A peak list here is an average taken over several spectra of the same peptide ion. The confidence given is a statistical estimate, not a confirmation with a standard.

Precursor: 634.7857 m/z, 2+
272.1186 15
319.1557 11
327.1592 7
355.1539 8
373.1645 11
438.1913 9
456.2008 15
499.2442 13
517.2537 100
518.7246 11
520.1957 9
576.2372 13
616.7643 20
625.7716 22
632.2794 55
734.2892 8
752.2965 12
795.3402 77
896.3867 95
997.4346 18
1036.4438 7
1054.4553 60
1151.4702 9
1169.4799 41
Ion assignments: 319.16 = y3; 517.25 = y5; 632.28 = y6; 795.34 = y7; 896.39 = y8; 997.43 = y9; 1054.46 = y10; 1169.48 = y11; 272.12 = b3; 373.16 = b4; 752.30 = b7; 499.24 = y5-H2O; 1036.44 = y10-H2O; 518.72 = y10-H2O^2+; 1151.47 = y11-H2O; 576.24 = y11-H2O^2+; 355.15 = b4-H2O; 456.20 = b5-H2O; 734.29 = b7-H2O; 625.77 = p-H2O^2+
Peptide call: VDGTTYDPTDGK [99%]
Bonds covered: 8 of 11

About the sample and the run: organism=Zea mays. Fragmentation used: CID.